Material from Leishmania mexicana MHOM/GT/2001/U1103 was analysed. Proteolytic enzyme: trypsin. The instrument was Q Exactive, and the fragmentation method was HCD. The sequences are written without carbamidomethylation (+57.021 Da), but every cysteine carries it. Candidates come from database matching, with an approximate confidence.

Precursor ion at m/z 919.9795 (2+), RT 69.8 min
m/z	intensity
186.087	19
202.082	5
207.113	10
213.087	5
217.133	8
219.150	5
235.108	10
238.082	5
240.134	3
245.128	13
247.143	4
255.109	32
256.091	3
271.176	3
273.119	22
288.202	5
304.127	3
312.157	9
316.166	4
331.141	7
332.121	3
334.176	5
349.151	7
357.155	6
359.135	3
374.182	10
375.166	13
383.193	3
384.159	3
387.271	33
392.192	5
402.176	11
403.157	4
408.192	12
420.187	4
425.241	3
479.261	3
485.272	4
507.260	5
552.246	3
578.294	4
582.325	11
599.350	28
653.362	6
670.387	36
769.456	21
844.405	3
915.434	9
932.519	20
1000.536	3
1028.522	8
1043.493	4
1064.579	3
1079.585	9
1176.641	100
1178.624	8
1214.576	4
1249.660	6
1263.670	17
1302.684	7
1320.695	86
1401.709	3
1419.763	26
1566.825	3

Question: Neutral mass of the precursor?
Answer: 1837.944 Da, where the mass equals 2 times (m/z − 1.00728).

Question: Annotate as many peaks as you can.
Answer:
| m/z | ion |
|---|---|
| 186.09 | b2 |
| 202.08 | internal NS |
| 207.11 | internal SF-28 |
| 213.09 | internal PD |
| 219.15 | internal FV-28 |
| 235.11 | internal SF |
| 245.13 | a3 |
| 247.14 | internal FV |
| 255.11 | b3-18 |
| 256.09 | b3-17 |
| 271.18 | y2-17 |
| 273.12 | b3 |
| 288.20 | y2 |
| 312.16 | internal PDV |
| 316.17 | internal SFV-18 |
| 331.14 | internal NSF-18 |
| 334.18 | internal SFV |
| 349.15 | internal NSF |
| 383.19 | internal VAPD |
| 387.27 | y3 |
| 392.19 | a4 |
| 402.18 | b4-18 |
| 403.16 | b4-17 |
| 408.19 | internal PFY |
| 420.19 | b4 |
| 425.24 | internal PDVL |
| 485.27 | y4-17 |
| 507.26 | internal PFYV |
| 578.29 | internal PFYVA |
| 582.33 | y5-17 |
| 599.35 | y5 |
| 653.36 | y6-17 |
| 670.39 | y6 |
| 769.46 | y7 |
| 932.52 | y8 |
| 1079.59 | y9 |
| 1176.64 | y10 |
| 1263.67 | y11 |
| 1302.68 | y12-18 |
| 1320.70 | y12 |
| 1419.76 | y13 |
| 1566.83 | y14 |

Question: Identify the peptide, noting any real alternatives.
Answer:
1. ANSFVGSPFYVAPDVLR [0.99]

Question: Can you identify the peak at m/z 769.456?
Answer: m/z 769.456 is due to y7, that is, the last 7 residues (VAPDVLR), charge 1+.